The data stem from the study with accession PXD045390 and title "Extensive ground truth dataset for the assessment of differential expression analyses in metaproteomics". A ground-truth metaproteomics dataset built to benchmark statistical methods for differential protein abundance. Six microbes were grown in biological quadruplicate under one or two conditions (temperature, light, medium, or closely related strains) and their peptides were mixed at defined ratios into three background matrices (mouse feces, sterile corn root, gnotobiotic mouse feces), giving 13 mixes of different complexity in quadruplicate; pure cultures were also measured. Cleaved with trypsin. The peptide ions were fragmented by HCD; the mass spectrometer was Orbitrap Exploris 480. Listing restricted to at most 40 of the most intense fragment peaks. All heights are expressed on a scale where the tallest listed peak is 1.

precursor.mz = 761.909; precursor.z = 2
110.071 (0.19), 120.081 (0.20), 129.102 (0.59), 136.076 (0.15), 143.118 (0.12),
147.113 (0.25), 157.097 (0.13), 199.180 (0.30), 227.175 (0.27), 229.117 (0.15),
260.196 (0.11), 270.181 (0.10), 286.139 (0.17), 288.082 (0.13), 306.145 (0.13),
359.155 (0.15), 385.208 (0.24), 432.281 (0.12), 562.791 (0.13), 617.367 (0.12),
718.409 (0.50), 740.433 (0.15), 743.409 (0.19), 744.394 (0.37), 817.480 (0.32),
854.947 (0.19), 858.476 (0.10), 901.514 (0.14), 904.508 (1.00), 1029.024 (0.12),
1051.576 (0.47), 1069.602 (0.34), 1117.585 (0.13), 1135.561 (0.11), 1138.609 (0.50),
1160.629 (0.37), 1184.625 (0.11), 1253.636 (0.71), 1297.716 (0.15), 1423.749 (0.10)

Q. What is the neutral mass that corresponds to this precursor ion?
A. Using (m/z − 1.00728) × 2, the mass is 1521.803 Da.

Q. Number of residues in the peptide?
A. The peptide is 15 residues long.

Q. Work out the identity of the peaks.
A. 904.51 (y(9)), 1253.64 (y(12)), 129.10 (a(2)), 1138.61 (y(11)), 718.41 (y(7)), 1051.58 (y(10)), 817.48 (y(8)), 147.11 (y(1)), 385.21 (b(4)), 120.08 (imm F), 286.14 (int GID), 229.12 (int ID), 157.10 (b(2)), 617.37 (y(6)), 432.28 (y(4)), 260.20 (y(2)), 1423.75 (y(14)), 270.18 (b(3))

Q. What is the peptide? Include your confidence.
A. VGIDSFSVTNATALK 0.99
Looks chimeric with: IILDPAPQYVVPAK (2+, m/z 762.44): 227.18 (b(2)), 901.51 (y(8)), 1069.60 (y(10)), 1184.63 (y(11)), 1297.72 (y(12))